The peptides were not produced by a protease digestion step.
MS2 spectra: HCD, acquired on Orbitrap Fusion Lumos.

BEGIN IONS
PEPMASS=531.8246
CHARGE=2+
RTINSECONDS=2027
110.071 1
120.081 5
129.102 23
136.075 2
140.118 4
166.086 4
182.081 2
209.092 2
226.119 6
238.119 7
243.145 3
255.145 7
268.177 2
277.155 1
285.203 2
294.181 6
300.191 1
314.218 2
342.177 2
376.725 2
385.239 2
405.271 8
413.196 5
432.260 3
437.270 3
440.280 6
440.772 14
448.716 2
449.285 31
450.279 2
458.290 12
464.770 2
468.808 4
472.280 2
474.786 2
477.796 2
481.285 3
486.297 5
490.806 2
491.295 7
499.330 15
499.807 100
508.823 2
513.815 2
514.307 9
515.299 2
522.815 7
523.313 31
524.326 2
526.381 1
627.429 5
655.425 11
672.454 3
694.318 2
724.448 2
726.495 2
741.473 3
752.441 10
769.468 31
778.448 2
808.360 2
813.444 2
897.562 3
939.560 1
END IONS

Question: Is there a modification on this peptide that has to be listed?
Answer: No, none to report.

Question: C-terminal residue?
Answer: It is phenylalanine (F).

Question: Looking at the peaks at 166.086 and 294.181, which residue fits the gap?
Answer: For a gap of 128.095, the match is lysine (K), with residue mass 128.095.

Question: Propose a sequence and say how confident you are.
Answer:
1. KRLGSLNKF (0.99)

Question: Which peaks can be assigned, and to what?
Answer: 523.313 -> p-NH3++, 769.468 -> b_7, 449.285 -> b_8++, 440.772 -> b_8-NH3++, 655.425 -> b_6, 752.441 -> b_7-NH3, 522.815 -> p-H2O++, 440.280 -> b_8-H2O++, 294.181 -> y_2, 120.081 -> Imm-F, 627.429 -> a_6, 166.086 -> y_1, 741.473 -> a_7, 897.562 -> b_8, 376.725 -> b_7-NH3++, 385.239 -> b_7++, 778.448 -> y_7, 524.326 -> b_5-H2O, 268.177 -> b_2-NH3, 285.203 -> b_2, 277.155 -> y_2-NH3

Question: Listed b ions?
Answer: b2, b6, b7 and b8.

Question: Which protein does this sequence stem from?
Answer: Probable ATP-dependent RNA helicase DDX47 (DDX47, Q9H0S4), residues 301 to 309.